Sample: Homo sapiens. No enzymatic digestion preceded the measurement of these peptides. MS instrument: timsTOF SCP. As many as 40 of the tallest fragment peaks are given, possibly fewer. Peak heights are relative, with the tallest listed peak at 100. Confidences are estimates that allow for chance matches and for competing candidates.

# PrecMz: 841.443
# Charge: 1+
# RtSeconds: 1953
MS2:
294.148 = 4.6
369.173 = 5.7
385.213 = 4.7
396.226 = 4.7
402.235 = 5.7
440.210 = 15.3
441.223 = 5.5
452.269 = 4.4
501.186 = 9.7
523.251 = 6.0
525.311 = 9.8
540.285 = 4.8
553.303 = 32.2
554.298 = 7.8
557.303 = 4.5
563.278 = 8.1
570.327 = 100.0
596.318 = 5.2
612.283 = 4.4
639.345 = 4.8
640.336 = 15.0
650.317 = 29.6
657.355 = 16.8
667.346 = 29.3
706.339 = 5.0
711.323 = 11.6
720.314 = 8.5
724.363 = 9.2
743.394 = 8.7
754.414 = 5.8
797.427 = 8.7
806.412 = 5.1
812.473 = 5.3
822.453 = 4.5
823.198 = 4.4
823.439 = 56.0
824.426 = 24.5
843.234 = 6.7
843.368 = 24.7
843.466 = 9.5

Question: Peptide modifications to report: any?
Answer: No reportable modification.

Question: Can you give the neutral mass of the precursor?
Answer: Taking the proton mass 1.00728 off the m/z and then multiplying by 1 gives 840.436 Da.

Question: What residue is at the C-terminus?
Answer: Valine (V).

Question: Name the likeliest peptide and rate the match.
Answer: SPSPALNGV
Est. probability: 99%

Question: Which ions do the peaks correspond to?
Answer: 369.173 -> b4+, 385.213 -> y4-NH3+, 396.226 -> int(PALN), 402.235 -> y4+, 440.210 -> b5+, 525.311 -> a6+, 553.303 -> b6+, 554.298 -> b6+ iso1, 570.327 -> y6+, 639.345 -> y7-H2O+, 640.336 -> y7-NH3+, 650.317 -> b7-NH3+, 657.355 -> y7+, 667.346 -> b7+, 706.339 -> b8-H2O+, 724.363 -> b8+, 754.414 -> y8+, 823.439 -> prec-H2O+, 824.426 -> prec-NH3+

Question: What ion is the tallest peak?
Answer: Ion y6+ is the peak at m/z 570.327: the last 6 residues (PALNGV), charge 1+.

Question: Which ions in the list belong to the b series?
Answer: b4, b5, b6, b7 and b8.